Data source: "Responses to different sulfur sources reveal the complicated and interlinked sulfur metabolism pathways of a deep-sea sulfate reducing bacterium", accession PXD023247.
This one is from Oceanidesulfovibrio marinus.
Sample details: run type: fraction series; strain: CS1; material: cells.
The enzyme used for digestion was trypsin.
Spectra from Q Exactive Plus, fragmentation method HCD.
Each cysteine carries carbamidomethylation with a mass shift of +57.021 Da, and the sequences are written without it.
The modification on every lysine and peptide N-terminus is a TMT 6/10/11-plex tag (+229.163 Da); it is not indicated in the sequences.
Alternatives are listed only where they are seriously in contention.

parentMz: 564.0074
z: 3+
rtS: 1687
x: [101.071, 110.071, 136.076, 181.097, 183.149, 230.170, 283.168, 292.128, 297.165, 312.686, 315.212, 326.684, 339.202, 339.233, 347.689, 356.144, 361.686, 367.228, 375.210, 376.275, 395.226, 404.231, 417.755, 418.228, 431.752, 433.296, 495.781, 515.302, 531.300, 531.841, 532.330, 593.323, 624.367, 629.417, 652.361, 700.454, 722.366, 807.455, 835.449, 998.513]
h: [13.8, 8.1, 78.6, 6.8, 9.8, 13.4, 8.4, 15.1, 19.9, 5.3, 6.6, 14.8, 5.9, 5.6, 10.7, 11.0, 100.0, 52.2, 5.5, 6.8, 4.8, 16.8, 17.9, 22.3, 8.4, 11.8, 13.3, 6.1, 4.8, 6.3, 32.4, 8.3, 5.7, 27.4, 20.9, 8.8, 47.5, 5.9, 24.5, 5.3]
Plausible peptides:
- DLGHPIQAPVGK, 99%
Monoisotopic mass: 1688.9979 Da
Error: +1.4 ppm
Explained intensity: 26%
Bonds covered: 8 of 11
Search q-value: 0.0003
Protein match: ATP synthase subunit beta (atpD, A0A6P1ZNR4)
Location: 77-88
Taxon: Oceanidesulfovibrio marinus
Order not fixed by the main ion series: D1-G3, P9-V10
Annotated peaks:
101.071	immonium Q
110.071	immonium H
230.170	whole tag
315.212	y4++
326.684	b4++
339.202	internal PIQ
375.210	b5++
376.275	y1+
431.752	b6++
433.296	y2+
495.781	b7++
515.302	b3+
531.300	b8++
624.367	a4+
629.417	y4+
652.361	b4+
700.454	y5+